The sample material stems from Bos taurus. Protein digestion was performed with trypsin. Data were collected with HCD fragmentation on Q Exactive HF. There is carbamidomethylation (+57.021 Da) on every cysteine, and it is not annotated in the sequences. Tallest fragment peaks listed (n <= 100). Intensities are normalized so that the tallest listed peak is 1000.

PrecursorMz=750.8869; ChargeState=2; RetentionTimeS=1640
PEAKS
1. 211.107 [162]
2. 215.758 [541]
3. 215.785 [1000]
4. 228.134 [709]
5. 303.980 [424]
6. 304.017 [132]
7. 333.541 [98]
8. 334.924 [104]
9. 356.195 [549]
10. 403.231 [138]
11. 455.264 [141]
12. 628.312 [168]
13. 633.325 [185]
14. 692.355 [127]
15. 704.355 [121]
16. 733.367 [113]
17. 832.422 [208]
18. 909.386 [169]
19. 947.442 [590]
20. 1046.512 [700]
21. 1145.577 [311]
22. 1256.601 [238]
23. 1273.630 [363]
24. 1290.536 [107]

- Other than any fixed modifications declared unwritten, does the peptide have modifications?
  None.

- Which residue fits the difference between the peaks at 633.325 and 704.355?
  The spacing of 71.030 matches alanine (A), whose residue mass is 71.037.

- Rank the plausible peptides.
  VQQVVDQATEAGQK
Confidence: 99%
Other candidates: none found

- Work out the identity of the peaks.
  b2-NH3+ at 211.107, b2+ at 228.134, b3+ at 356.195, y4+ at 403.231, b4+ at 455.264, y12-H2O++ at 628.312, y6+ at 633.325, y13-H2O++ at 692.355, y7+ at 704.355, y8+ at 832.422, y9+ at 947.442, y10+ at 1046.512, y11+ at 1145.577, y12-NH3+ at 1256.601, y12+ at 1273.630

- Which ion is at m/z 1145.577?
  Peak m/z 1145.577 -> y11+: the last 11 residues (VVDQATEAGQK), charge 1+.

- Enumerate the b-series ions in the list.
  b2, b3 and b4.